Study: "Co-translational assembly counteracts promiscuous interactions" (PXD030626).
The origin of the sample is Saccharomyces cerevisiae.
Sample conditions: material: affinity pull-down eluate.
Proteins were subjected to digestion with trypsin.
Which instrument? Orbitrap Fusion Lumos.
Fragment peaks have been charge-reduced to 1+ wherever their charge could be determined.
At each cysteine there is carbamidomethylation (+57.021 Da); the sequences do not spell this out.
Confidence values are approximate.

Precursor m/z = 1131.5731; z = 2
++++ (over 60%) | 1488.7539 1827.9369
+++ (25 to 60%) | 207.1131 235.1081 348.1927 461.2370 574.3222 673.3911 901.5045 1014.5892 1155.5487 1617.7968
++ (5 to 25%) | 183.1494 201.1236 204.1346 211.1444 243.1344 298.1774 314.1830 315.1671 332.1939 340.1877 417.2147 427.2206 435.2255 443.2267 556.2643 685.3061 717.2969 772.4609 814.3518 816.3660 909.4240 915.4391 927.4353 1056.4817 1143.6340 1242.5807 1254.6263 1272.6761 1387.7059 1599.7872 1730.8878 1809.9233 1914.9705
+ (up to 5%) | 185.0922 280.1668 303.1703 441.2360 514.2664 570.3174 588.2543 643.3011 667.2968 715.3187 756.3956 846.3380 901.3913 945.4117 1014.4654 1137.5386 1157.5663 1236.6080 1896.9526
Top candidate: SFLSPLETDEEIEVVIEQGK - 99%
Modified residues: none; Error: +0.1 ppm; Backbone bonds with an ion: 17 of 19; Source protein: Pyruvate carboxylase 1 (PYC1, P11154); Organism: Saccharomyces cerevisiae
Peak labels: 183.15 [int PL-CO], 185.09 [int SP], 201.12 [int LS], 204.13 [y2], 207.11 [a2], 211.14 [int PL], 235.11 [b2], 243.13 [int LE], 280.17 [int LSP-H2O], 298.18 [int LSP], 314.18 [y3-H2O], 315.17 [y3-NH3], 332.19 [y3], 340.19 [int PLE], 348.19 [b3], 417.21 [b4-H2O], 427.22 [int SPLE], 435.23 [b4], 441.24 [int PLET], 443.23 [y4-H2O], 461.24 [y4], 514.27 [b5-H2O], 556.26 [int PLETD], 574.32 [y5], 673.39 [y6], 685.31 [int PLETDE], 756.40 [b7-H2O], 772.46 [y7], 901.50 [y8], 1014.59 [y9], 1143.63 [y10], 1272.68 [y11], 1387.71 [y12], 1488.75 [y13], 1599.79 [y14-H2O], 1617.80 [y14], 1730.89 [y15], 1809.92 [y16-H2O], 1827.94 [y16], 1896.95 [y17-H2O], 1914.97 [y17]